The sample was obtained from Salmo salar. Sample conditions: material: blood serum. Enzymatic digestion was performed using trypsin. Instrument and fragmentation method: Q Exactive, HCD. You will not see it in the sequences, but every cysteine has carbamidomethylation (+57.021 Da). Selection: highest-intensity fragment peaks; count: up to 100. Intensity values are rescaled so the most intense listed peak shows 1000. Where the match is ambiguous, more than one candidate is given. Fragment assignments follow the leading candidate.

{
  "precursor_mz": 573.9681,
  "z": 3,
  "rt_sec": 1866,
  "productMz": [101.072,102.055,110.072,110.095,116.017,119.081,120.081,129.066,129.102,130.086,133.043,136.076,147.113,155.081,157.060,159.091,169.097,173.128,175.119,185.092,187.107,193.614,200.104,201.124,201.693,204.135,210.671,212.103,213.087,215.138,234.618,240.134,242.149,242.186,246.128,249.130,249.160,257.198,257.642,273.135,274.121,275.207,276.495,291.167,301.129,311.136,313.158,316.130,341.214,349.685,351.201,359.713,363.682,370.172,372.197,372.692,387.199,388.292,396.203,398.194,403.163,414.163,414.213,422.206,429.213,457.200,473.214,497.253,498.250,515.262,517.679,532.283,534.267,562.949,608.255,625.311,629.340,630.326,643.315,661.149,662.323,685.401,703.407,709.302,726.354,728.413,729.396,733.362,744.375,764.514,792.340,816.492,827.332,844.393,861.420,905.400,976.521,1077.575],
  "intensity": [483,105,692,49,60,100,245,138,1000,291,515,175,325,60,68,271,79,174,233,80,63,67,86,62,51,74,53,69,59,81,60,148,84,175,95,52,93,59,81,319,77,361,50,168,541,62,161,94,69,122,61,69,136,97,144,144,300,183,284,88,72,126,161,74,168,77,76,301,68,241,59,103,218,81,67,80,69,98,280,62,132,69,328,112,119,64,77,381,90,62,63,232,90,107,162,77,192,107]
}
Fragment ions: 147.113 (y1), 275.207 (y2), 388.292 (y3), 703.407 (y5), 816.492 (y6), 976.521 (y7), 1077.575 (y8), 301.129 (b2), 414.213 (b3), 515.262 (b4), 643.315 (b5), 744.375 (b6), 372.692 (b6²⁺), 129.102 (y1-H2O), 130.086 (y1-NH3), 257.198 (y2-H2O), 685.401 (y5-H2O), 396.203 (b3-H2O), 497.253 (b4-H2O), 249.130 (b4-H2O²⁺), 625.311 (b5-H2O), 313.158 (b5-H2O²⁺), 726.354 (b6-H2O), 363.682 (b6-H2O²⁺), 273.135 (a2), 215.138 (int LT), 242.186 (int LK), 246.128 (int CI-CO), 274.121 (int CI), 316.130 (int EW), 403.163 (int CIE), 429.213 (int IEW), 101.072 (imm. Q), 102.055 (imm. E), 110.072 (imm. H), 133.043 (imm. C(cam)), 136.076 (imm. Y), 159.091 (imm. W)
Best candidate: HYLTQTCIEWLKK
Chance of being right: 0.99
PTMs: only the fixed ones; Elemental formula: C79H122N20O21S; Calculated mass: 1718.8814 Da; Share of listed intensity explained: 60%; Residues the ladder does not order: H1-Y2, E9-W10
Probable co-eluting peptide: QKQYVVLQAQFPDR, charge 3, m/z 573.98; its peaks: 175.119 (y1), 387.199 (y3), 534.267 (y4), 662.323 (y5), 733.362 (y6), 861.420 (y7)